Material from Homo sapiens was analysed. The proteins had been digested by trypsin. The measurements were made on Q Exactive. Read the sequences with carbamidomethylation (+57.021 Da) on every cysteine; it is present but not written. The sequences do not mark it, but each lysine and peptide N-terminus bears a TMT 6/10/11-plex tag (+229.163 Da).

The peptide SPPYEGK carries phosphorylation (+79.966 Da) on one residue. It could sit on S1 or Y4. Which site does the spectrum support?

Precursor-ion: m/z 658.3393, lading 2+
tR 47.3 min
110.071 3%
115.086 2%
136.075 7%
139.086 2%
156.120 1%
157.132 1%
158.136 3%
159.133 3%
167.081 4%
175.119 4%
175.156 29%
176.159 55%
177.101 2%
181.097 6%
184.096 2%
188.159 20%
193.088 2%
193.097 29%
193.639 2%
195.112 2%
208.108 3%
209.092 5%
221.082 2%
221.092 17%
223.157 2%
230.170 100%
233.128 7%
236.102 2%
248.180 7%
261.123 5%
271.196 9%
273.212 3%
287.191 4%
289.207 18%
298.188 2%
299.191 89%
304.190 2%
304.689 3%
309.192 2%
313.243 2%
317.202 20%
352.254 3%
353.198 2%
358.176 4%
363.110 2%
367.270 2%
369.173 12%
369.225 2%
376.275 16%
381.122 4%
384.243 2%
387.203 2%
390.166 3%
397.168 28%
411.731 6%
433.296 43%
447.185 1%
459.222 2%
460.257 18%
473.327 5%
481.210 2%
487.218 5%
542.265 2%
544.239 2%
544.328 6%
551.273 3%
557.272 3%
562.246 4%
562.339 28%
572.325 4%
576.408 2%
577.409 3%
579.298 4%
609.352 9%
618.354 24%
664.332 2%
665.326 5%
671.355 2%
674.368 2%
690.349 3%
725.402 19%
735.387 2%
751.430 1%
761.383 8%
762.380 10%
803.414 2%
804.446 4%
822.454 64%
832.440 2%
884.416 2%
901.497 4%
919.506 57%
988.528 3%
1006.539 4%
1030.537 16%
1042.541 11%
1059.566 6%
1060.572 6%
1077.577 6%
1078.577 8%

The modification resides on S1; written in full, S[+79.9663]PPYEGK. The evidence from b1 at 397.168, y5 at 822.454 and y6 at 919.506 fits S1 and not Y4.

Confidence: very high, 99%
Fragment matches: y1 +K 376.275 | y2 +G 433.296 | y3 +E 562.339 | y4 +Y 725.402 | y5 +P 822.454 | y5²⁺ 411.731 | y6 +P 919.506 | y6²⁺ 460.257 | b1 +S[+79.9663] 397.168 | y3-H2O 544.328 | y5-H2O 804.446 | y6-H2O 901.497 | a1 369.173 | precursor-H3PO4²⁺ 609.352 | internal PPY 358.176 | internal PYE 390.166 | internal PYEG 447.185 | internal PPYE 487.218 | internal PPYEG 544.239 | Y immonium 136.075 | intact tag 230.170